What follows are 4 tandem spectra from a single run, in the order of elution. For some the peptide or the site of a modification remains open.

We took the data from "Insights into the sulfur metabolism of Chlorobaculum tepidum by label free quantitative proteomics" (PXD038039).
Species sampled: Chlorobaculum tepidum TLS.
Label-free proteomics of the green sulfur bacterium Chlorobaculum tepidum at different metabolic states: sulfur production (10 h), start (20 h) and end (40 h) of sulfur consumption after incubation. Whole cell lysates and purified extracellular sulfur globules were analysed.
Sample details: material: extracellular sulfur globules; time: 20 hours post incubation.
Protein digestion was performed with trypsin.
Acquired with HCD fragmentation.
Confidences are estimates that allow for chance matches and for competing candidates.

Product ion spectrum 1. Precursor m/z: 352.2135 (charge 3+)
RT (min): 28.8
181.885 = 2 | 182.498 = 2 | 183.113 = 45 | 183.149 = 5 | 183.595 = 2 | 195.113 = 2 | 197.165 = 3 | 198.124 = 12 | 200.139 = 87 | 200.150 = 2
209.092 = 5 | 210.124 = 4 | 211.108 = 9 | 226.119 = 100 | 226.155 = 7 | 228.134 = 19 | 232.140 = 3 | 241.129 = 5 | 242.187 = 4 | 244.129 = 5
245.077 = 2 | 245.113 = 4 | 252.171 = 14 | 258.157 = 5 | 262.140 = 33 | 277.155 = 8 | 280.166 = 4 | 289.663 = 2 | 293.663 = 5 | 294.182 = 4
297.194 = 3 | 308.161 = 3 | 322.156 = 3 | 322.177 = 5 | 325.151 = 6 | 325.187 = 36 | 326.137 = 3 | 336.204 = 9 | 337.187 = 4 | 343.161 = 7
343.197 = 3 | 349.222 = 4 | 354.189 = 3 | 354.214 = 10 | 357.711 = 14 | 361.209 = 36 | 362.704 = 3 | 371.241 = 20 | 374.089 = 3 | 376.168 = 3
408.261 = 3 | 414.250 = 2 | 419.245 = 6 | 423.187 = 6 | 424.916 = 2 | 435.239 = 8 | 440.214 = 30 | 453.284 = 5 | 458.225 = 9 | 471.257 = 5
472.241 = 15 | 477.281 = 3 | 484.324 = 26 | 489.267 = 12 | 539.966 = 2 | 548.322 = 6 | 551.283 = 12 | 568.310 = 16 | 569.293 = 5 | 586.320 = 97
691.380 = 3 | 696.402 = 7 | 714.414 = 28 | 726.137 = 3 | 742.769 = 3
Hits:
#1 INIKPQVDK - high, 99%
Elemental formula: C47H83N13O14; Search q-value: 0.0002; From protein: Adenosylhomocysteinase (ahcY, Q8KEG8); Position in protein: 360-368
Matched peaks:
198.12 → PQ-28 internal
200.14 → a2
210.12 → b2-18
211.11 → b2-17
226.12 → PQ internal
226.16 → b4-18(2+)
228.13 → b2
242.19 → IK internal
244.13 → y2-18
245.11 → y2-17
262.14 → y2
293.66 → y5(2+)
325.19 → PQV internal
343.16 → QVD internal
343.20 → y3-18
354.21 → KPQ internal
357.71 → y6(2+)
361.21 → y3
414.25 → y7(2+)
440.21 → PQVD internal
453.28 → NIKP internal
471.26 → y4-18
472.24 → y4-17
489.27 → y4
568.31 → y5-18
569.29 → y5-17
586.32 → y5
696.40 → y6-18
714.41 → y6

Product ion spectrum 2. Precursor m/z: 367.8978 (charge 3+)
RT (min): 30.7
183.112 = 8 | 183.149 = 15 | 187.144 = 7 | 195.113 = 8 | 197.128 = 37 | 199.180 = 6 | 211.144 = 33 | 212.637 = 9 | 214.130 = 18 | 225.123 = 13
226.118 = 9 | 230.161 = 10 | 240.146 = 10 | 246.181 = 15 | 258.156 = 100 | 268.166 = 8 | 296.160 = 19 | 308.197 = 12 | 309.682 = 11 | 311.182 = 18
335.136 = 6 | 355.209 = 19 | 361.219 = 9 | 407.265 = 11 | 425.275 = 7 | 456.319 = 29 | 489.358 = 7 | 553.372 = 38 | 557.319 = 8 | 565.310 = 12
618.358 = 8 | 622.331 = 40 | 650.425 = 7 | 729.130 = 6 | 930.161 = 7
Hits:
#1 RTPPPPPLVK - high, 99%
Elemental formula: C52H88N14O12; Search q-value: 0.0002; From protein: Succinate/fumarate oxidoreductase, iron-sulfur protein, putative (CT2041, Q8KAW0); Position in protein: 307-316
Matched peaks:
230.16 → a2
240.15 → b2-18
246.18 → y2
258.16 → b2
296.16 → TPP internal
308.20 → PPL internal
355.21 → b3
407.27 → PPLV internal
456.32 → y4
553.37 → y5
650.43 → y6

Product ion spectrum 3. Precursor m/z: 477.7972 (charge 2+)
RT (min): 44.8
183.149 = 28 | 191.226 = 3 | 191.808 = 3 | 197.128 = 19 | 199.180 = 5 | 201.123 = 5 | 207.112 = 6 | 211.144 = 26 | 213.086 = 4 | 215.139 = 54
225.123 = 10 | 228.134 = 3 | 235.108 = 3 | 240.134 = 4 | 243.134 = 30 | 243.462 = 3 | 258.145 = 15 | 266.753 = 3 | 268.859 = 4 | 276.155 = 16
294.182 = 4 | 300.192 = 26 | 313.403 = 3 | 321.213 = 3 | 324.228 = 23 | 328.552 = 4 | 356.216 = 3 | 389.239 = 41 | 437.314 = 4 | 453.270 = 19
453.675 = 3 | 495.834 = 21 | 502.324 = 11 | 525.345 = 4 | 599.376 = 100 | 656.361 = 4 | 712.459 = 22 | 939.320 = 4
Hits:
#1 ELLPILEK - high, 99%
Elemental formula: C45H79N9O13; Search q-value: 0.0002; From protein: Chaperonin GroEL (groEL, Q8KF02); Position in protein: 232-239
Matched peaks:
183.15 → LP-28 internal
211.14 → LP internal
215.14 → a2
225.12 → b2-18
243.13 → b2
258.15 → y2-18
276.16 → y2
300.19 → y5(2+)
324.23 → LLP internal
356.22 → b3
389.24 → y3
437.31 → LLPI internal
453.27 → b4
502.32 → y4
599.38 → y5
712.46 → y6

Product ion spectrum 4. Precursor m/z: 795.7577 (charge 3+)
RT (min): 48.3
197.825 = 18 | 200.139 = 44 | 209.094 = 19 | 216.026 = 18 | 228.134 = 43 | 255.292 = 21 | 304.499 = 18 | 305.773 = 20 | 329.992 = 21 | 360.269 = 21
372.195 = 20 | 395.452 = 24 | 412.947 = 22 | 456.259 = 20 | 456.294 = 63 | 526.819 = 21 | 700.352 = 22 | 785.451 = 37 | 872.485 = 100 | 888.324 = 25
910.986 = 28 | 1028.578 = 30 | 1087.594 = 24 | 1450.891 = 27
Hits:
#1 NLTNLSELGINSTGVSSLEPLAR - low, 60%
Matched peaks:
200.14 → a2
228.13 → b2
456.29 → y4
785.45 → y7
872.49 → y8
1028.58 → y10